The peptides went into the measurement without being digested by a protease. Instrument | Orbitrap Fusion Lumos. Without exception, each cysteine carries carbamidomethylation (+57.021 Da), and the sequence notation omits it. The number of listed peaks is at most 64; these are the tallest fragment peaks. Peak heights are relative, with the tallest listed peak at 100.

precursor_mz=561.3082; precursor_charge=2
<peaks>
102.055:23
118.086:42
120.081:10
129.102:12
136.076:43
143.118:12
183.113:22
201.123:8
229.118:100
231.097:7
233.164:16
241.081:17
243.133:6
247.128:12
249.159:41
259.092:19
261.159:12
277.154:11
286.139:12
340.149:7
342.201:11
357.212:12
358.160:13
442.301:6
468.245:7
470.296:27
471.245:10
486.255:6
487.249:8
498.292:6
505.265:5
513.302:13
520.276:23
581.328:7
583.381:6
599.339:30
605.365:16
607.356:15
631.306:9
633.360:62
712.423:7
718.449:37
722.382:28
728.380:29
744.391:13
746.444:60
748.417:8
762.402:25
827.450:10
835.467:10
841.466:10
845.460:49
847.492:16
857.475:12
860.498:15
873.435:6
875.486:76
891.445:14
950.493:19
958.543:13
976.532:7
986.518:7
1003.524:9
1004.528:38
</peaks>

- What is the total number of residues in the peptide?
  A total of 9 residues.

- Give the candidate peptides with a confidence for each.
  YLKDLIEEV
Assignment confidence: 0.99

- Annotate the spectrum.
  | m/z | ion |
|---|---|
| 102.055 | imm(E) |
| 118.086 | y1 |
| 136.076 | imm(Y) |
| 229.118 | y2-18 |
| 231.097 | internal EE-28 |
| 241.081 | internal EE-18 |
| 243.133 | internal IE |
| 247.128 | y2 |
| 249.159 | a2 |
| 259.092 | internal EE |
| 277.154 | b2 |
| 342.201 | internal DLI |
| 357.212 | internal LKD |
| 358.160 | y3-18 |
| 470.296 | internal LKDL |
| 471.245 | y4-18 |
| 520.276 | b4 |
| 605.365 | a5 |
| 633.360 | b5 |
| 718.449 | a6 |
| 746.444 | b6 |
| 827.450 | y7-18 |
| 845.460 | y7 |
| 847.492 | a7 |
| 857.475 | b7-18 |
| 875.486 | b7 |
| 958.543 | y8 |
| 976.532 | a8 |
| 986.518 | b8-18 |
| 1004.528 | b8 |

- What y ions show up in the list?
  y1, y2, y7 and y8.

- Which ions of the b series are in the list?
  b2, b4, b5, b6, b7 and b8.